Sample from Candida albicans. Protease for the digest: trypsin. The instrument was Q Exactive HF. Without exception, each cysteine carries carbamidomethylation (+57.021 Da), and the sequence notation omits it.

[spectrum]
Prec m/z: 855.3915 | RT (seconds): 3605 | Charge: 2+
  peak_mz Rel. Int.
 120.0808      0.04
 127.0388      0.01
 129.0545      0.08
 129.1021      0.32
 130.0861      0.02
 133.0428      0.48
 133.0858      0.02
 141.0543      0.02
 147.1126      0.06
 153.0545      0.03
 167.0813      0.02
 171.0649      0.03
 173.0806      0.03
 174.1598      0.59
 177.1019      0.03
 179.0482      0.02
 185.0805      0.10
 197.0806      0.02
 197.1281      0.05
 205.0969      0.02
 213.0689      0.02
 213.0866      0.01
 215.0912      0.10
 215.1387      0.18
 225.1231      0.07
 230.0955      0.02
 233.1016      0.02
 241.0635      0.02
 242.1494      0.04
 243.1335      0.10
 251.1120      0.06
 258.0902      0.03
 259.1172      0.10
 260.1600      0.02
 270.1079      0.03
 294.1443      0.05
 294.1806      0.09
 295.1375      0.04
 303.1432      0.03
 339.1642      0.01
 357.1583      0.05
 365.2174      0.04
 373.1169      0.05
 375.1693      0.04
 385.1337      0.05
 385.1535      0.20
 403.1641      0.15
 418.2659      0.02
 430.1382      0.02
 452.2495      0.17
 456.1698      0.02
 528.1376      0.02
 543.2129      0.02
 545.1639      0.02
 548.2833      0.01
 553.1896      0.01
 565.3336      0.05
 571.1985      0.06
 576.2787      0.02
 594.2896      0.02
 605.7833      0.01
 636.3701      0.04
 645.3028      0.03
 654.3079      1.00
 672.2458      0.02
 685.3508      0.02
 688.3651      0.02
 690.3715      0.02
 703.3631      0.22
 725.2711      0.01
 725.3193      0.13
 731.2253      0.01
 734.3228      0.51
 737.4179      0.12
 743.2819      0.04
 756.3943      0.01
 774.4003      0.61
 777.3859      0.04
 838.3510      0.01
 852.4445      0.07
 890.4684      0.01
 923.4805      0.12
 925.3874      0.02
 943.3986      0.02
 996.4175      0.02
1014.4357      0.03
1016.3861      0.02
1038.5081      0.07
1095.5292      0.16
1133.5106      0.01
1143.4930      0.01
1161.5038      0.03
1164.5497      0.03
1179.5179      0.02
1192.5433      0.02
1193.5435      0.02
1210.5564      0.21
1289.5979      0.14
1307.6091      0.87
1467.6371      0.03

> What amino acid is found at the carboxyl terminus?
K = lysine.

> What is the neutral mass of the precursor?
From (m/z − 1.00728) × 2 we get 1708.768 Da.

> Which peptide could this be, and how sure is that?
#1 EICPN(+0.98)GDADTAISAFK (99%)

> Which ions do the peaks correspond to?
147.1126: y1
294.1806: y2
365.2174: y3
452.2495: y4
565.3336: y5
636.3701: y6
737.4179: y7
852.4445: y8
923.4805: y9
1038.5081: y10
1095.5292: y11
1210.5564: y12
605.7833: y12 2+
1307.6091: y13
654.3079: y13 2+
1467.6371: y14
734.3228: y14 2+
243.1335: b2
403.1641: b3
129.1021: y1-H2O
130.0861: y1-NH3
1192.5433: y12-H2O
1289.5979: y13-H2O
645.3028: y13-H2O 2+
725.3193: y14-H2O 2+
225.1231: b2-H2O
385.1535: b3-H2O
215.1387: a2
375.1693: a3
213.0866: internal PN(+0.98)
230.0955: internal CP-CO
258.0902: internal CP
270.1079: internal PN(+0.98)G
373.1169: internal CPN(+0.98)
385.1337: internal PN(+0.98)GD
430.1382: internal CPN(+0.98)G
456.1698: internal PN(+0.98)GDA
571.1985: internal PN(+0.98)GDAD
120.0808: imm F
133.0428: imm C(cam)
1193.5435: y12-H2O M+1